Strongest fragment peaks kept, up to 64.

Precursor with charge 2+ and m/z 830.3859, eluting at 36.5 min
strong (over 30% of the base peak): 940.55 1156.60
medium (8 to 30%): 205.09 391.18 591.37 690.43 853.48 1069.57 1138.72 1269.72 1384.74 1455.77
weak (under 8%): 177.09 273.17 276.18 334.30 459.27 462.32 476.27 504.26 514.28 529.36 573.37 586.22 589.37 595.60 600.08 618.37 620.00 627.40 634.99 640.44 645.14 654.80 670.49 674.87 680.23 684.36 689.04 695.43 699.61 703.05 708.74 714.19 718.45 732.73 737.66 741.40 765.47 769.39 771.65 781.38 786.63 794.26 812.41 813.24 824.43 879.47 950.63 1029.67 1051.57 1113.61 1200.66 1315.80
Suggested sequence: GFADISESYVETWR
Chance of being right: 0.99
Competing matches: none close
Modifications: none
Elemental formula: C75H106N18O25
Residues the ladder does not order: G1-F2, S6-E7, V10-E11, T12-R14
Marked peaks:
462.32	y3 +TWR
690.43	y5 +VE
853.48	y6 +Y
940.55	y7 +S
1156.60	y9 +SE
1269.72	y10 +I
1384.74	y11 +D
1455.77	y12 +A
205.09	b2 +GF
276.18	b3 +A
391.18	b4 +D
504.26	b5 +I
1138.72	y9-H2O
177.09	a2
476.27	a5
591.37	y4 or b6
1069.57	y8 or b10

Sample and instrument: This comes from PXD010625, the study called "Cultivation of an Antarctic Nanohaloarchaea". Experimental condition: run type: fraction series; organism: Candidatus Nanohaloarchaeum antarcticus with Halorubrum lacusprofundi (enrichment co-culture); material: cells (whole cell protein extract); extract: SDS-PAGE gel slice, in-gel trypsin digest; fraction: gel slice 175-315 kDa. The peptides come from proteins digested with trypsin. Instrument for these spectra: Orbitrap Fusion Lumos. Fragment tolerance: 0.5 m/z.